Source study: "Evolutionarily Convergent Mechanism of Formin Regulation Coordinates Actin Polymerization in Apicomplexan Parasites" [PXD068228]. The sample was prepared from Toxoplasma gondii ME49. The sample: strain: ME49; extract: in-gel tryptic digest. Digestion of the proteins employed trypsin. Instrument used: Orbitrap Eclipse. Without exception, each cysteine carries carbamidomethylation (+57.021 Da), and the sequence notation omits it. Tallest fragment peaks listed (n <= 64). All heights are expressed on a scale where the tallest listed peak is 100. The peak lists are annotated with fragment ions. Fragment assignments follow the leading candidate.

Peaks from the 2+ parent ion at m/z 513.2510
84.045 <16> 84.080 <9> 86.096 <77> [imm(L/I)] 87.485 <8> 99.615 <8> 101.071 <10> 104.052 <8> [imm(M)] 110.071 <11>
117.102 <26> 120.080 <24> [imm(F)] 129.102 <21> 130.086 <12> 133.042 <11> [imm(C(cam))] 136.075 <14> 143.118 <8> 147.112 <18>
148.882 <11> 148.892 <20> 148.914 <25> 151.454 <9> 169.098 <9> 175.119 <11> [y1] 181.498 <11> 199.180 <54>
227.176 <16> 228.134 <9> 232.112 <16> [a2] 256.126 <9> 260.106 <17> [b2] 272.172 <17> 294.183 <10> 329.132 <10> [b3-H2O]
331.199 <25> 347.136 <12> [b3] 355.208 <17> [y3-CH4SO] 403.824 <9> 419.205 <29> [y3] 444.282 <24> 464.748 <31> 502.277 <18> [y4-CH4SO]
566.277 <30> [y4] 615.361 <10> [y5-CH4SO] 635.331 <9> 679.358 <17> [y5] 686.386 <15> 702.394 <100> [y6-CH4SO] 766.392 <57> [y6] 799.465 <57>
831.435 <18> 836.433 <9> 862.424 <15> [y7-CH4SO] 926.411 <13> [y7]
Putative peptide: VCSLFPM(+15.99)R
Certainty: almost certain
Error: +3.9 ppm
Backbone bonds with an ion: 6 of 7
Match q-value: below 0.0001
From protein: Exonuclease 1 (TGME49_212250, S8G5D9)
Location: 577-584
Taxon: Toxoplasma gondii
Stretches of unproven order: P6-M7